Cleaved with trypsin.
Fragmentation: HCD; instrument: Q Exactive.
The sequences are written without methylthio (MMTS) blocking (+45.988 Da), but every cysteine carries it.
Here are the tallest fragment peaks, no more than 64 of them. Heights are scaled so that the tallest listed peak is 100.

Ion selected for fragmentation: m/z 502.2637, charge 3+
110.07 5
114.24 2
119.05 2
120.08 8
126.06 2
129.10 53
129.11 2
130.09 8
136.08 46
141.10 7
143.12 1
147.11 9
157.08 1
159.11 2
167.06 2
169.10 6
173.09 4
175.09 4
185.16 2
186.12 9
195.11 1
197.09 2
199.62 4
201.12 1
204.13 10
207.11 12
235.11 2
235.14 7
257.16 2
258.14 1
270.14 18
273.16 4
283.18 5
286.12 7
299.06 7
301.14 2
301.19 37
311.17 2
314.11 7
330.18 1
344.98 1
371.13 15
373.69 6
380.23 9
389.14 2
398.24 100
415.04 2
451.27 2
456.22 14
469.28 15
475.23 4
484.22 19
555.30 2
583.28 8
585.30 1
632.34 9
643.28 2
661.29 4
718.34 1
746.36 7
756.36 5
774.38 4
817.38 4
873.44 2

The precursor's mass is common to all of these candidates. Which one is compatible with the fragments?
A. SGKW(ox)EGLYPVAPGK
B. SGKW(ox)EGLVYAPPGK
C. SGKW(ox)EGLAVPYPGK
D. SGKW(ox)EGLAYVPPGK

B, that is, SGKW(ox)EGLVYAPPGK. The b and y ion matches total 8 for A, 13 for B, 8 for C and 10 for D.

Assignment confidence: high
Fragment annotation: 129.10 is y(1)-H2O+ | 130.09 is y(1)-NH3+ | 136.08 is imm Y | 141.10 is int AP-CO | 147.11 is y(1)+ | 169.10 is int AP | 186.12 is y(2)-H2O+ | 195.11 is int PP | 199.62 is y(4)++ | 204.13 is y(2)+ | 207.11 is int YA-CO | 235.11 is int YA | 235.14 is y(5)++ | 273.16 is b(3)+ | 283.18 is y(3)-H2O+ | 301.19 is y(3)+ | 371.13 is int W(ox)EG-H2O | 380.23 is y(4)-H2O+ | 389.14 is int W(ox)EG | 398.24 is y(4)+ | 469.28 is y(5)+ | 475.23 is b(4)+ | 632.34 is y(6)+ | 643.28 is b(6)-H2O+ | 661.29 is b(6)+ | 756.36 is b(7)-H2O+ | 774.38 is b(7)+ | 873.44 is b(8)+